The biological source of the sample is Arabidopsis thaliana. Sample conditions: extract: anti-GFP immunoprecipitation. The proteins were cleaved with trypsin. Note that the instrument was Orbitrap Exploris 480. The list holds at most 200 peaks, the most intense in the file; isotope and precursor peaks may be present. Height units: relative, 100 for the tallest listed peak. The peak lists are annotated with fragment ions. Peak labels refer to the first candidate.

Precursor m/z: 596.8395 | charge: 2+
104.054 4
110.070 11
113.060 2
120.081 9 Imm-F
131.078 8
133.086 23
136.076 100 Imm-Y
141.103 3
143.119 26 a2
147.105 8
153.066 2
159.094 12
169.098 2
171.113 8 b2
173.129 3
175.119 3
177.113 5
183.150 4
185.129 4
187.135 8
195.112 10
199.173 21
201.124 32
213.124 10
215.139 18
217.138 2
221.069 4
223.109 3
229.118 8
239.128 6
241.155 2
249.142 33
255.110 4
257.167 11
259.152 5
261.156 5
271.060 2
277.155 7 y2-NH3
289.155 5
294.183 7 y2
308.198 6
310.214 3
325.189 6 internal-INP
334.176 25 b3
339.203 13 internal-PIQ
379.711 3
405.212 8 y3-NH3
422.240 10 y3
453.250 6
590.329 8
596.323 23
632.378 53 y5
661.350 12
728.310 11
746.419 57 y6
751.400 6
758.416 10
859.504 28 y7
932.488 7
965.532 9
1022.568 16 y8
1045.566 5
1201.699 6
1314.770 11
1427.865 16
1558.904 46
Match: GLYINPIQFK (0.99)
Modified residues: none | Elemental formula: C58H89N13O14 | Share of listed intensity explained: 44% | Backbone bonds with an ion: 6 of 9 | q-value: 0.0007 | Observed mass: 1191.664 Da | Termini: one end was not made by the enzyme